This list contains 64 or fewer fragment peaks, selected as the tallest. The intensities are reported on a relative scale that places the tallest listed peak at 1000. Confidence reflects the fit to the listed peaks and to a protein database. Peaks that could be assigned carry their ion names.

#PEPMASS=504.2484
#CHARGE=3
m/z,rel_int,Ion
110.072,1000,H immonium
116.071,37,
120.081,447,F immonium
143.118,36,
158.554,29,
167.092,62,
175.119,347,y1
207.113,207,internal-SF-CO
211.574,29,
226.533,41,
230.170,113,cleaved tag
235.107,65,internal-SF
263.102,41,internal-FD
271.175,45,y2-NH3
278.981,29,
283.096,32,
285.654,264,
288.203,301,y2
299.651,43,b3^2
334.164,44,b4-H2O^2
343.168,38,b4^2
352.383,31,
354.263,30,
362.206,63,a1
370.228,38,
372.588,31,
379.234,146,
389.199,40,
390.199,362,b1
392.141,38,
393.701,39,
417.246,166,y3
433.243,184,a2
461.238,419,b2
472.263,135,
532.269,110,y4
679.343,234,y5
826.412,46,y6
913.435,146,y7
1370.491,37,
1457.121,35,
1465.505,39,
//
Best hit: (+229.16)-C(+57.02)AHSFFDELR (99%)
Elemental formula: C64[13C]4H100N17[15N]O19S | Calculated monoisotopic mass: 1509.7237 Da | Mass error: -0.2 ppm | Explained intensity: 79% | Precursor neutral mass: 1509.723 Da

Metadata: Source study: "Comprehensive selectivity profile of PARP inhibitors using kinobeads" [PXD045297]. Sampled organism(s): Homo sapiens. Recorded for this sample: material: lysate mix of HEK293, K-562, HepG2 cells and placenta; method: kinobeads pull-down, TMT labelled. Digested with trypsin.